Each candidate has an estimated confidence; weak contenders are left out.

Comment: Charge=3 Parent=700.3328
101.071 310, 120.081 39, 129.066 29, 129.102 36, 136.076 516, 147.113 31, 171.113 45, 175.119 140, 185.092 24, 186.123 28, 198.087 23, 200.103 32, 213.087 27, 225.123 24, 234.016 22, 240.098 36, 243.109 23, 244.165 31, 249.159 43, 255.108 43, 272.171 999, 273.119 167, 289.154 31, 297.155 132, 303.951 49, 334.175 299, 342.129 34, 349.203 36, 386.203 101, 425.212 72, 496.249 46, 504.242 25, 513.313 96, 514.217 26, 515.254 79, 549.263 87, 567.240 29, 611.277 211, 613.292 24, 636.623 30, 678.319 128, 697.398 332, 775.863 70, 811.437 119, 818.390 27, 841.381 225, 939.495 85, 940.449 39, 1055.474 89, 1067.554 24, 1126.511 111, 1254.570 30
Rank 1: GSQLYPAQQADVYYQDPR
How sure: almost certain
PTMs: none | Theoretical neutral mass: 2097.9756 Da | Precursor mass error: +0.5 ppm | Explained intensity: 69% | From protein: Roquin-1 (Rc3h1, Q4VGL6) | Organism: Mus musculus | Order not shown by the fragments: G1-Q3, P6-Q8, Q15-D16
Interpreted peaks:
mz,ion
175.12,y_1
272.17,y_2
515.25,y_4
678.32,y_5
841.38,y_6
940.45,y_7
1055.47,y_8
1126.51,y_9
1254.57,y_10
775.86,y_13^2+
273.12,b_3
386.20,b_4
549.26,b_5
255.11,b_3-H2O
185.09,internal DP-CO
200.10,internal AQ
213.09,internal DP
297.16,internal PAQ
425.21,internal PAQQ
496.25,internal PAQQA
611.28,internal PAQQAD
101.07,immonium Q
136.08,immonium Y
Probable co-eluting peptide: VAYIPDETAAQQNPSPQLR/3 at m/z 700.02, with b_2 171.11, b_3 334.18, y_4 513.31, y_6 697.40, y_7 811.44, y_8 939.50, y_9 1067.55

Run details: The sample is from Mus musculus. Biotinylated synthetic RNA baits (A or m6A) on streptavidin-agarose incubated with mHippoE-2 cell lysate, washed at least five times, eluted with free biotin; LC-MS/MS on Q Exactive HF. Sample details: strain: mHippoE-2; material: hippocampal cell line lysate; extract: RNA pulldown, streptavidin-agarose, biotin elution. The peptides come from proteins digested with trypsin. Analysis was carried out on Q Exactive HF.